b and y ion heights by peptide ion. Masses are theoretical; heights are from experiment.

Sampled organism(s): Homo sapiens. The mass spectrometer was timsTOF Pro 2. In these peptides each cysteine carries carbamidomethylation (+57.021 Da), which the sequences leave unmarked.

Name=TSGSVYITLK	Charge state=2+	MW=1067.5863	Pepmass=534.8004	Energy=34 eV
Product m/z  RA %  Ion
260.197  81  y2
361.245  100  y3
474.329  81  y4
637.392  88  y5
736.460  74  y6
823.492  72  y7
880.514  65  y8
967.546  67  y9
//

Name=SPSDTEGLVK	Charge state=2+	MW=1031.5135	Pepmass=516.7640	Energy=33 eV
Product m/z  RA %  Ion
246.181  64  y2
387.151  100  b4
416.287  67  y4
488.199  63  b5
646.377  97  y6
787.347  84  b8
848.436  71  y8
945.489  32  y9
//

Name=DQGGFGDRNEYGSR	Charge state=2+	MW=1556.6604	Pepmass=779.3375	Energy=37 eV
Product m/z  RA %  Ion
482.236  44  y4
611.278  24  y5
725.321  75  y6
833.354  100  b8
1076.439  44  b10
1239.503  53  b11
1383.556  12  b13
//

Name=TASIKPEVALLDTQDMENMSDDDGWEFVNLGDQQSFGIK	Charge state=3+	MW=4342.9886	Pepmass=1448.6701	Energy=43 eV
Product m/z  RA %  Ion
551.319  80  y5
979.484  25  y9
1010.588  11  b10
1092.568  46  y10
1194.526  100  y21^2
1206.611  53  y11
1251.547  10  y22^2
1260.559  12  b23^2
//

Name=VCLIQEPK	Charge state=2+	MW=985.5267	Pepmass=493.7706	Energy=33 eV
Product m/z  RA %  Ion
373.190  38  b3
373.208  100  y3
501.267  55  y4
614.333  30  b5
614.351  34  y5
727.435  28  y6
//

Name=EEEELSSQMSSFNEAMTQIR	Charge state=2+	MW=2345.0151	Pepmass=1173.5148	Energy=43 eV
Product m/z  RA %  Ion
517.178  46  b4
517.309  99  y4
630.262  100  b5
648.350  36  y5
717.294  58  b6
719.387  79  y6
848.429  37  y7
962.472  40  y8
1063.425  11  b9
1109.541  30  y9
1196.573  63  y10
1283.605  27  y11
1384.557  27  b12
//

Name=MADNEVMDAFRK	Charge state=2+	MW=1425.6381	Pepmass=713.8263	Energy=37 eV
Product m/z  RA %  Ion
432.155  69  b4
450.282  100  y3
636.346  25  y5
660.266  46  b6
767.387  55  y6
995.498  9  y8
1224.568  31  y10
//

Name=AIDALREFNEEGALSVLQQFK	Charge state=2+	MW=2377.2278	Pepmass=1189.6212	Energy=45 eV
Product m/z  RA %  Ion
422.240  100  y3
550.298  67  y4
769.420  99  b7
849.483  80  y7
1462.754  74  y13
//

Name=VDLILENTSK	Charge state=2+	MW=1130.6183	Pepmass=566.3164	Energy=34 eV
Product m/z  RA %  Ion
215.103  72  b2
328.187  44  b3
335.193  38  y3
441.271  41  b4
449.235  39  y4
578.278  33  y5
691.362  100  y6
804.446  43  y7
917.530  32  y8
1032.557  21  y9
//

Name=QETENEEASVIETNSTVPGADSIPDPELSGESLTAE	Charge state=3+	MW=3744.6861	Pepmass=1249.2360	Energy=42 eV
Product m/z  RA %  Ion
860.327  44  b7
906.441  11  y9
931.364  100  b8
1230.548  30  b11
1344.617  28  y13
//